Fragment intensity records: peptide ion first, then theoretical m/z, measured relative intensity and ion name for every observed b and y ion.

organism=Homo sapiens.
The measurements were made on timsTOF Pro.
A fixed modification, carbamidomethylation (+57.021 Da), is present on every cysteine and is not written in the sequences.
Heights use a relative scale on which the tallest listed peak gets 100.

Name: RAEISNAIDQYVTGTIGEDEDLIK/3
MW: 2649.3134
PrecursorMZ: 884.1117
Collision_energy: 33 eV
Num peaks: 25
371.696 100 b(7)²⁺
470.272 27 b(4)
516.266 70 y(9)²⁺
549.781 34 b(10)²⁺
595.301 67 y(11)²⁺
631.312 60 b(11)²⁺
645.825 83 y(12)²⁺
671.347 33 b(6)
680.846 17 b(12)²⁺
695.359 63 y(13)²⁺
732.377 73 y(6)
742.384 6 b(7)
810.405 77 b(15)²⁺
840.920 86 y(15)²⁺
855.468 26 b(8)
861.420 31 y(7)
866.947 70 b(16)²⁺
918.441 32 y(8)
1031.526 59 y(9)
1098.554 20 b(10)
1139.527 53 b(21)²⁺
1189.595 46 y(11)
1196.069 47 b(22)²⁺
1290.642 34 y(12)
1360.686 56 b(12)

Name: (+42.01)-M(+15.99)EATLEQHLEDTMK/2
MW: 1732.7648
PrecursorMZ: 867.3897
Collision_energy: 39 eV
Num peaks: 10
379.201 87 y(3)
390.133 68 b(3)
491.181 70 b(4)
494.228 57 y(4)
623.271 57 y(5)
736.355 83 y(6)
873.413 69 y(7)
998.425 56 b(8)
1001.472 100 y(8)
1130.515 58 y(9)

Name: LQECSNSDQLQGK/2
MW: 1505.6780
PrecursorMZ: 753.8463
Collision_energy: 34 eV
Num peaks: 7
242.150 75 b(2)
332.193 100 y(3)
445.277 18 y(4)
573.336 92 y(5)
976.469 33 y(9)
1062.416 80 b(9)
1265.543 19 y(11)

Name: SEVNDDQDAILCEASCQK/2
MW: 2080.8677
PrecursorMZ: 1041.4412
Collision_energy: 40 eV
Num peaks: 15
316.150 20 b(3)
522.234 67 y(4)
545.220 68 b(5)
593.271 37 y(5)
722.314 61 y(6)
788.306 76 b(7)
882.344 64 y(7)
903.333 100 b(8)
974.370 64 b(9)
995.428 52 y(8)
1087.454 35 b(10)
1108.513 46 y(9)
1200.538 36 b(11)
1294.577 30 y(11)
1489.611 19 b(13)

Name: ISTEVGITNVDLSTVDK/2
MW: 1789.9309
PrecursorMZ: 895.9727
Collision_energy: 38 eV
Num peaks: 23
262.140 23 y(2)
302.171 18 b(3)
361.208 36 y(3)
431.214 50 b(4)
462.256 32 y(4)
530.282 100 b(5)
549.288 54 y(5)
587.304 53 b(6)
662.372 16 y(6)
700.388 37 b(7)
777.399 24 y(7)
801.435 38 b(8)
876.467 27 y(8)
915.478 11 b(9)
990.510 28 y(9)
1014.547 23 b(10)
1091.558 61 y(10)
1129.573 9 b(11)
1204.642 36 y(11)
1242.658 11 b(12)
1261.663 41 y(12)
1329.690 3 b(13)
1360.732 11 y(13)

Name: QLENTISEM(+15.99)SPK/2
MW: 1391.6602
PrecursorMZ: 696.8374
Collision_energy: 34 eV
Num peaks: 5
586.283 100 b(5)
607.276 65 y(5)
694.308 58 y(6)
807.392 61 y(7)
1151.525 82 y(10)

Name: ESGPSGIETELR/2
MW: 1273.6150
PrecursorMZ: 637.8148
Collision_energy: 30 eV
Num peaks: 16
288.203 48 y(2)
371.156 53 b(4)
417.246 57 y(3)
458.188 33 b(5)
515.210 39 b(6)
518.293 87 y(4)
628.294 56 b(7)
647.336 100 y(5)
757.336 5 b(8)
760.420 21 y(6)
817.441 53 y(7)
904.473 95 y(8)
1001.526 65 y(9)
1058.548 28 y(10)
1100.511 32 b(11)
1145.580 7 y(11)